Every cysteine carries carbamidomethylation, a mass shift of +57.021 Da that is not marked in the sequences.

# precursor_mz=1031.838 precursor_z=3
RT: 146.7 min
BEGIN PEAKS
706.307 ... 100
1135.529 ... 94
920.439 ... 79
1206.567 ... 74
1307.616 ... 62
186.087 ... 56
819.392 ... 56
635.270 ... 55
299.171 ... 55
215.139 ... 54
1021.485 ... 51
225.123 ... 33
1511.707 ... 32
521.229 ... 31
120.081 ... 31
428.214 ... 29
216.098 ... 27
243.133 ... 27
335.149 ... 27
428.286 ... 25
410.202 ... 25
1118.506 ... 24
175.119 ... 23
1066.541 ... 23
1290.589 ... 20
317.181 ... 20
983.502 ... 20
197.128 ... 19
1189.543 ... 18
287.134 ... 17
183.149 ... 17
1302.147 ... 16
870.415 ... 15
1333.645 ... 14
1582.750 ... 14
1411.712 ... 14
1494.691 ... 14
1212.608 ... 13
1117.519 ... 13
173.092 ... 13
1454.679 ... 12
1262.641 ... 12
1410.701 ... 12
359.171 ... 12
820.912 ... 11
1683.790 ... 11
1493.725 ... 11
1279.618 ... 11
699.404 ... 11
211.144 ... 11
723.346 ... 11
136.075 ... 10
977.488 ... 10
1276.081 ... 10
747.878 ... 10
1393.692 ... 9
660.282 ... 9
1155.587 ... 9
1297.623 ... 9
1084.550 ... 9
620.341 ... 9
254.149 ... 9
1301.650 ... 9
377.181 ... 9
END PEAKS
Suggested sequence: ELGQPIIM[Oxidation]HDFLTAGFTANTTLANWCR
Confidence: confident
Close rivals: none in contention
Modifications: oxidation on M8
Chemical formula: C137H209N37O41S2
Calculated monoisotopic mass: 3092.4848 Da
Intensity explained: 82%
Backbone bonds with an ion: 18 of 26
Order not fixed by the main ion series: E1-L2, G3-Q4, P5-F11
Explained peaks: 120.081 F immonium | 173.092 TA internal | 175.119 y1 | 183.149 PI-CO internal | 186.087 GQ internal | 211.144 PI internal | 215.139 a2 | 216.098 NT internal | 225.123 b2-H2O | 243.133 b2 | 287.134 TAN internal | 299.171 LGQ internal | 335.149 y2 | 377.181 TAGF internal | 410.202 y6(2+) | 428.214 b4 | 521.229 y3 | 620.341 b6-H2O | 635.270 y4 | 706.307 y5 | 723.346 PIIM[Oxidation]HD internal | 819.392 y6 | 920.439 y7 | 1021.485 y8 | 1117.519 y9-H2O | 1118.506 y9-NH3 | 1135.529 y9 | 1189.543 y10-NH3 | 1206.567 y10 | 1279.618 b11-H2O | 1290.589 y11-NH3 | 1297.623 b11 | 1301.650 y23-CH4SO(2+) | 1302.147 y23-CH4SO(2+) M+1 | 1307.616 y11 | 1333.645 y23(2+) | 1393.692 b12-NH3 | 1410.701 b12 | 1411.712 b12 M+1 | 1454.679 y12 | 1511.707 y13 | 1582.750 y14 | 1683.790 y15

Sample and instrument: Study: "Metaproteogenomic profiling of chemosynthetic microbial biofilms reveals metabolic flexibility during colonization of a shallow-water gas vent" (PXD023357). Proteolytic enzyme: trypsin.